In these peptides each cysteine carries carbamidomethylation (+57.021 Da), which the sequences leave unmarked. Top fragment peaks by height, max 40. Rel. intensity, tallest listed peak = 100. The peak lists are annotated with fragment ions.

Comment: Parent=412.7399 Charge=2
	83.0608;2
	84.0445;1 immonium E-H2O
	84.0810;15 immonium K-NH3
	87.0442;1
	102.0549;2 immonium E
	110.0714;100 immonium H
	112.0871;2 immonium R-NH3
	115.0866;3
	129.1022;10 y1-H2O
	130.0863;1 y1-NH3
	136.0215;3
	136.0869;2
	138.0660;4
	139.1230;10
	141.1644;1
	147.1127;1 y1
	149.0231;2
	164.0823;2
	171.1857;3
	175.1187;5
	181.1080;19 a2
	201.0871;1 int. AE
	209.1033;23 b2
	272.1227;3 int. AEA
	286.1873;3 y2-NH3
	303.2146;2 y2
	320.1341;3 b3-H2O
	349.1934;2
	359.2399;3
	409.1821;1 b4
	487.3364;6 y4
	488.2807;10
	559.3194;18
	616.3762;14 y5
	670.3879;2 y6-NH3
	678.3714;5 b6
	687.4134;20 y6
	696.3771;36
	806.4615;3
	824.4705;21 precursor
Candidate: HAEALRK
ID confidence: firm, 99%
PTMs: none; Formula: C35H61N13O10; Mass error: -1.4 ppm; Cleavages seen: 6 of 6; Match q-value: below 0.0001

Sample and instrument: The sample was taken from Schistosoma mansoni. Adult worms perfused from mice at 45 days, fixed in RNAlater, microdissected; sonicated, RapiGest denaturation, reduction/alkylation, trypsin digestion; nano-LC-MS/MS DDA on Q Exactive HF, Orbitrap Fusion (CID/HCD) or Q Exactive (geLC). Sample conditions: material: male posterior third (back end); time: adult, 45 days after mouse infection; sex: male. Protein digestion was performed with trypsin.